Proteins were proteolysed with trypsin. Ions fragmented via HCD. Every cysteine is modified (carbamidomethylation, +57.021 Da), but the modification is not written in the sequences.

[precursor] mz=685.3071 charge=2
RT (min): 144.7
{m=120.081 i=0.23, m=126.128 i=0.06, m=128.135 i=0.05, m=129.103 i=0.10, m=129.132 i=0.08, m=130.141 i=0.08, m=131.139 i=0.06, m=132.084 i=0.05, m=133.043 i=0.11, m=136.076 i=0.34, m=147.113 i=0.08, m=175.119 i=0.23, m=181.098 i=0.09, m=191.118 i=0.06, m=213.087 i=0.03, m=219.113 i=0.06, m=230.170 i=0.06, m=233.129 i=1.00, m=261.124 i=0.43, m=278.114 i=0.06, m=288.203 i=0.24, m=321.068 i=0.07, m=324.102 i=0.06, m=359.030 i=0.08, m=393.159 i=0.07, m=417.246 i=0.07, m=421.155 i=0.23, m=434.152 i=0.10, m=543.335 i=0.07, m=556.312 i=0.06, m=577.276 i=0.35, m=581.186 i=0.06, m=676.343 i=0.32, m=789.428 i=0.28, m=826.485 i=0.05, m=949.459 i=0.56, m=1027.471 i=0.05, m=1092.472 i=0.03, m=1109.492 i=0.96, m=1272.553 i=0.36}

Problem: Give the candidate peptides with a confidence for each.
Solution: {"PYCCLVCELR": "99%"}

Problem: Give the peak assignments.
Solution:
| m/z | ion |
|---|---|
| 175.119 | y1 |
| 288.203 | y2 |
| 417.246 | y3 |
| 577.276 | y4 |
| 676.343 | y5 |
| 789.428 | y6 |
| 949.459 | y7 |
| 1109.492 | y8 |
| 1272.553 | y9 |
| 261.124 | b2 |
| 421.155 | b3 |
| 581.186 | b4 |
| 1092.472 | y8-NH3 |
| 233.129 | a2 |
| 393.159 | a3 |
| 321.068 | int(CC) |
| 324.102 | int(YC) |
| 434.152 | int(CCL) |
| 133.043 | imm(C(cam)) |
| 136.076 | imm(Y) |

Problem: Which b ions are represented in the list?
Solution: b2, b3 and b4.

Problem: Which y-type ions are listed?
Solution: y1, y2, y3, y4, y5, y6, y7, y8 and y9.

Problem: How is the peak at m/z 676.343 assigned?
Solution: Peak m/z 676.343 -> y5: the last 5 residues (VCELR), charge 1+.